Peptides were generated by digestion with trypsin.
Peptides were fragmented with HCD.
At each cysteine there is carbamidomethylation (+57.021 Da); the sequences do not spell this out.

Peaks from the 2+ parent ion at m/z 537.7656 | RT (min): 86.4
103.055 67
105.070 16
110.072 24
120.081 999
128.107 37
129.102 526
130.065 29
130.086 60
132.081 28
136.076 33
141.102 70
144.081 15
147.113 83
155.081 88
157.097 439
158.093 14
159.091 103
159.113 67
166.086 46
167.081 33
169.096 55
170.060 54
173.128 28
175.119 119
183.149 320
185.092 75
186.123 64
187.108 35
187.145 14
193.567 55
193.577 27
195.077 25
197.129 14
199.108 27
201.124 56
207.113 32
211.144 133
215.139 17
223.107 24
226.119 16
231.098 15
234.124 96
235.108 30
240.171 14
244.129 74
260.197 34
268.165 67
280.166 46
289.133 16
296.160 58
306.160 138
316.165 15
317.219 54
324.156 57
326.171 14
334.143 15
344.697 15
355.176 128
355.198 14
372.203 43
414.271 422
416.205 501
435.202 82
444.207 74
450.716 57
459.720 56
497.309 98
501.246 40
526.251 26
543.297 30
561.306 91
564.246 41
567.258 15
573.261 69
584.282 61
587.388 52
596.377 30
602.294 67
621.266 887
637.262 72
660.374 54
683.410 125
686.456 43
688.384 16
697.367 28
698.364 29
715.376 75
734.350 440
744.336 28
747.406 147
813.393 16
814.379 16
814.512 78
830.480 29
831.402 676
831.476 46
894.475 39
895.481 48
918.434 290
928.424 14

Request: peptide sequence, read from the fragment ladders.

Since the precursor at m/z 537.7656 has charge 2+, its neutral mass is 1073.517 Da.

y series, read from the C-terminus, starting from water plus a proton (19.018):
y1 175.119: +156.101 = R
y2 306.160: +131.041 = M
y3 435.202: +129.042 = E
y4 564.246: +129.044 = E
y5 621.266: +57.020 = G
y6 734.350: +113.084 = L/I
y7 831.402: +97.052 = P
y8 918.434: +87.032 = S
Beyond the last y ion, up to the whole peptide (MH+): 156.09 = a gap (could be R, or G + V, in either order)

b series, reading in from the N-terminus, initial value a proton (1.007):
b(n) 157.097: +156.090 = a gap (could be R, or G + V, in either order)
b(n) 244.129: +87.032 = S

That gives [gap 156.090]SPLGEEMR; these steps do not settle the rest. Each L may be isoleucine.

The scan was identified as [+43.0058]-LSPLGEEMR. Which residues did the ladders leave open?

156.090 = [+43.0058]-L (calculated 156.090)
Calculated mass 1073.518 Da; observed 1073.517 Da.

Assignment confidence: 99%
Fragment annotation: 129.102: a1, 157.097: b1, 158.093: y1-NH3, 167.081: SP-H2O internal, 175.119: y1, 183.149: PL-CO internal, 185.092: SP internal, 211.144: PL internal, 226.119: b2-H2O, 244.129: b2, 268.165: PLG internal, 289.133: y2-NH3, 306.160: y2, 355.198: SPLG internal, 416.205: y7²⁺, 435.202: y3, 450.716: y8-H2O²⁺, 459.720: y8²⁺, 526.251: PLGEE internal, 564.246: y4, 621.266: y5, 734.350: y6, 813.393: y7-H2O, 814.379: y7-NH3, 831.402: y7, 918.434: y8